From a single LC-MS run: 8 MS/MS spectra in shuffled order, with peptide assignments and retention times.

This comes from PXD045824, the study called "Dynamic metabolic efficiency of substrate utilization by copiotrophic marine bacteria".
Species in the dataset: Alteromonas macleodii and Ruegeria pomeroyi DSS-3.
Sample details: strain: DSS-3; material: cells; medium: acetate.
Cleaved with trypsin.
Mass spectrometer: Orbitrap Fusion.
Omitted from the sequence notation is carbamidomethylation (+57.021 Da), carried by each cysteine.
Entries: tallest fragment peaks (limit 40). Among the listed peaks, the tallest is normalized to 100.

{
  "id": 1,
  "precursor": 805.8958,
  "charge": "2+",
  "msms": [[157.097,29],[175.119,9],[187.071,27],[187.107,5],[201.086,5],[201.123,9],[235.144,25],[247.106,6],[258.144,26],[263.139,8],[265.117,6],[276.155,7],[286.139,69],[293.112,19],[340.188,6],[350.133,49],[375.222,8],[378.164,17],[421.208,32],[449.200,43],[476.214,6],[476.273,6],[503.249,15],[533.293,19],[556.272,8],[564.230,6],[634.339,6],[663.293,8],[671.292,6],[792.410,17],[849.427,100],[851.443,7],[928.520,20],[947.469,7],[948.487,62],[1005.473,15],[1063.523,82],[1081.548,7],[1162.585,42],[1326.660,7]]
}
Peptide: VGEYVDVGGTTGTVEK
Conf.: 0.99
Alternatives: -
What each peak is: 157.097 b2+, 187.071 int. GE, 201.123 int. TV, 235.144 int. YV-CO, 258.144 a3+, 263.139 int. YV, 265.117 int. EY-CO, 276.155 y2+, 286.139 b3+, 293.112 int. EY, 350.133 int. GEY, 375.222 y3+, 378.164 int. YVD, 421.208 a4+, 449.200 b4+, 476.273 y4+, 533.293 y5+, 634.339 y6+, 663.293 b6+, 792.410 y8+, 849.427 y9+, 948.487 y10+, 1063.523 y11+, 1162.585 y12+
Retention time: 66.4 min

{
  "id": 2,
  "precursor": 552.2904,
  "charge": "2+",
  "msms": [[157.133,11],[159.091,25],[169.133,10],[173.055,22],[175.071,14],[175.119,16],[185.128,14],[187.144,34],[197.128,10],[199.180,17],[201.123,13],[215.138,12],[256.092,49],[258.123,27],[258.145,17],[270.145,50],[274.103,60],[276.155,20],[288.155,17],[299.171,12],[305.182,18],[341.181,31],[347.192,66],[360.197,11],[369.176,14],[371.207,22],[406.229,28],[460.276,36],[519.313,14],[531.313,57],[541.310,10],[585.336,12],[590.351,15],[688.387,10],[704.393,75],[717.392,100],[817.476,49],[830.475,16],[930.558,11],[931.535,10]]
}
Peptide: GDTLWAIAEK
Conf.: 0.99
Alternatives: -
What each peak is: 157.133 int. AI-CO, 159.091 imm. W, 173.055 b2+, 185.128 int. AI, 187.144 int. TL-CO, 197.128 int. TL-H2O, 215.138 int. TL, 256.092 b3-H2O+, 258.123 int. WA, 258.145 y2-H2O+, 274.103 b3+, 276.155 y2+, 347.192 y3+, 369.176 b4-H2O+, 371.207 int. LWA, 460.276 y4+, 531.313 y5+, 717.392 y6+, 830.475 y7+
Retention time: 93.7 min

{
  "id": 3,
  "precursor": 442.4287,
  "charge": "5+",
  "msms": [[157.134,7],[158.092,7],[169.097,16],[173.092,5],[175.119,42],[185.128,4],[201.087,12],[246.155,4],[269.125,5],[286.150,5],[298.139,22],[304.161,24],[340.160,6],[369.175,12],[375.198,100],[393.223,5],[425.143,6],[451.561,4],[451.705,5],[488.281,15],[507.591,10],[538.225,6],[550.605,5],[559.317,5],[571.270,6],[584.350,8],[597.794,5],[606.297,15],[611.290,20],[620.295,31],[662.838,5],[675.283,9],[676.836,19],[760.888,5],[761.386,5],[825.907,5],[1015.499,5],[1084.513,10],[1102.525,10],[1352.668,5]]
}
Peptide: DGDHIHLNLSHLPAEALAER
Conf.: 0.99
Alternatives: -
What each peak is: 157.134 int. AL-CO, 158.092 y1-NH3+, 169.097 int. PA, 173.092 int. AE-CO, 175.119 y1+, 185.128 int. AL, 201.087 int. AE, 286.150 y2-H2O+, 298.139 int. PAE, 304.161 y2+, 369.175 int. PAEA, 375.198 y3+, 425.143 b4+, 451.561 b12+++, 451.705 b8++, 488.281 y4+, 507.591 b14+++, 538.225 b5+, 550.605 b15+++, 559.317 y5+, 611.290 b11-H2O++, 620.295 b11++, 675.283 b6+, 676.836 b12++, 760.888 b14++, 761.386 b14++ M+1, 1015.499 b9+, 1084.513 b10-H2O+, 1102.525 b10+, 1352.668 b12+
Retention time: 97.2 min

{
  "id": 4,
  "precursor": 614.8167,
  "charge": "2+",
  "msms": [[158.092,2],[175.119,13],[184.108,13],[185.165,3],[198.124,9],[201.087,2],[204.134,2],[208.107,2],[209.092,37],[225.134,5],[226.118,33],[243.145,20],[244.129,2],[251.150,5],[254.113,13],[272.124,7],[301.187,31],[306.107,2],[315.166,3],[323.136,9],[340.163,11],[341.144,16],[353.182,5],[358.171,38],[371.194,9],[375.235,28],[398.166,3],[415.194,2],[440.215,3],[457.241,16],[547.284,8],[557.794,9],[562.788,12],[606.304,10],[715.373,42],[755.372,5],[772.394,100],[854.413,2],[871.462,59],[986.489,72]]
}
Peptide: NKDVGPAGDSLR
Conf.: 0.99
Alternatives: -
What each peak is: 158.092 y1-NH3+, 175.119 y1+, 225.134 b2-H2O+, 226.118 b2-NH3+, 243.145 b2+, 244.129 int. KD, 272.124 int. DVG, 340.163 b3-H2O+, 341.144 b3-NH3+, 358.171 b3+, 375.235 y3+, 440.215 b4-NH3+, 457.241 b4+, 547.284 y5+, 557.794 y11++, 606.304 precursor-NH3++, 715.373 y7+, 755.372 y8-NH3+, 772.394 y8+, 871.462 y9+, 986.489 y10+
Retention time: 40.7 min

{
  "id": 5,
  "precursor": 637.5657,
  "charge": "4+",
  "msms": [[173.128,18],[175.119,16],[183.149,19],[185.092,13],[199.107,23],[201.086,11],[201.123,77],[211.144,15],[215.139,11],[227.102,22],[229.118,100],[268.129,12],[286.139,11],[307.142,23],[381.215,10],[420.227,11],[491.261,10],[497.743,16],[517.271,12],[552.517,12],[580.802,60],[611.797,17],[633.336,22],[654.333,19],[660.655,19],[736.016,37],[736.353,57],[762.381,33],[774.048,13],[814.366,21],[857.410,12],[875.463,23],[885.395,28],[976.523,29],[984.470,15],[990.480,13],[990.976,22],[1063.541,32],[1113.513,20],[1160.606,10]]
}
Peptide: VELPEPVRYDHVEVACHEVNR
Conf.: 0.99
Alternatives: -
What each peak is: 175.119 y1+, 201.123 a2+, 229.118 b2+, 517.271 y4+, 654.333 y5+, 660.655 y16+++, 736.016 y18+++, 736.353 y18+++ M+1, 814.366 y6+, 885.395 y7+, 984.470 y8+, 990.480 y16++, 990.976 y16++ M+1, 1113.513 y9+
Likely interfering peptide: IPSTIEAAALCK [z=2] - 211.144 b2+, 307.142 y2+, 420.227 y3+, 491.261 y4+, 633.336 y6+, 762.381 y7+, 875.463 y8+, 1063.541 y10+
Retention time: 78.3 min

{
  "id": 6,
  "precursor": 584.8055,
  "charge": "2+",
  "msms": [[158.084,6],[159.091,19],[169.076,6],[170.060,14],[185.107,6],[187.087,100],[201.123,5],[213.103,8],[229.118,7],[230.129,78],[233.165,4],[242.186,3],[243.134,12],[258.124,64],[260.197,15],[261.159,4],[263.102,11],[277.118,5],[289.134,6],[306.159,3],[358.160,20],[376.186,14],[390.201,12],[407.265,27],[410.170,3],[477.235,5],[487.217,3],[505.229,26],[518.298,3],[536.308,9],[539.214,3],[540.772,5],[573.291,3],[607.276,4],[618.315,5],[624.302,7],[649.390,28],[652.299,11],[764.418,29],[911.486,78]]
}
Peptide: AWFDLEFLK
Conf.: 0.99
Alternatives: -
What each peak is: 159.091 imm. W, 201.123 int. DL-CO, 229.118 int. DL, 230.129 a2+, 233.165 int. FL-CO, 242.186 y2-H2O+, 243.134 int. LE, 258.124 b2+, 260.197 y2+, 261.159 int. FL, 263.102 int. FD, 277.118 int. EF, 358.160 int. DLE, 376.186 int. FDL, 390.201 int. LEF, 407.265 y3+, 505.229 int. FDLE, 518.298 y4-H2O+, 536.308 y4+, 540.772 y8-NH3++, 649.390 y5+, 764.418 y6+, 911.486 y7+
Retention time: 132.9 min

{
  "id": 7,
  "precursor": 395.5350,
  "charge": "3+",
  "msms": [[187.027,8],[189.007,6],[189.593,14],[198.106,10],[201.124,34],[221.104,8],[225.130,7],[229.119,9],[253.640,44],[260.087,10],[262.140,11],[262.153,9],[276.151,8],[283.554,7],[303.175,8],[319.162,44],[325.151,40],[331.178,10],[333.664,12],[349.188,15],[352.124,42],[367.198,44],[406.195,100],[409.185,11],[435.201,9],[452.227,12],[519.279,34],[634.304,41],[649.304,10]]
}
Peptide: KEHGVDLSGDK
Conf.: 0.99
Alternatives: -
What each peak is: 189.593 b3-NH3++, 198.106 b3++, 201.124 int. LS, 229.119 int. DL, 260.087 int. SGD, 262.140 y2+, 276.151 b5++, 319.162 y3+, 325.151 b6-NH3++, 333.664 b6++, 406.195 y4+, 409.185 int. HGVD, 435.201 b4-NH3+, 452.227 b4+, 519.279 y5+, 634.304 y6+
Retention time: 32.3 min

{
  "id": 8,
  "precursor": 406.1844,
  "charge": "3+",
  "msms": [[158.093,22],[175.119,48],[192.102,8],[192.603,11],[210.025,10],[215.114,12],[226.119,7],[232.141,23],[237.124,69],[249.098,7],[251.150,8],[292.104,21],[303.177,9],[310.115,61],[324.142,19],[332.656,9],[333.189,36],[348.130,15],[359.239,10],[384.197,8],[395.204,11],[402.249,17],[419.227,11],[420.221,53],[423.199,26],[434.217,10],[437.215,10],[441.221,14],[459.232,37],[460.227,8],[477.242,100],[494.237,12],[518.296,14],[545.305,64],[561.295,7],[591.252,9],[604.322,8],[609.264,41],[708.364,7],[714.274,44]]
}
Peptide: GDHIADMGSTGR
Conf.: 0.99
Alternatives: -
What each peak is: 158.093 y1-NH3+, 175.119 y1+, 215.114 y2-NH3+, 232.141 y2+, 251.150 int. HI, 292.104 b3-H2O+, 310.115 b3+, 333.189 y3+, 395.204 a4+, 420.221 y4+, 423.199 b4+, 437.215 int. DHIA, 459.232 y5-H2O+, 477.242 y5+, 494.237 b5+, 591.252 b6-H2O+, 609.264 b6+
Retention time: 41.8 min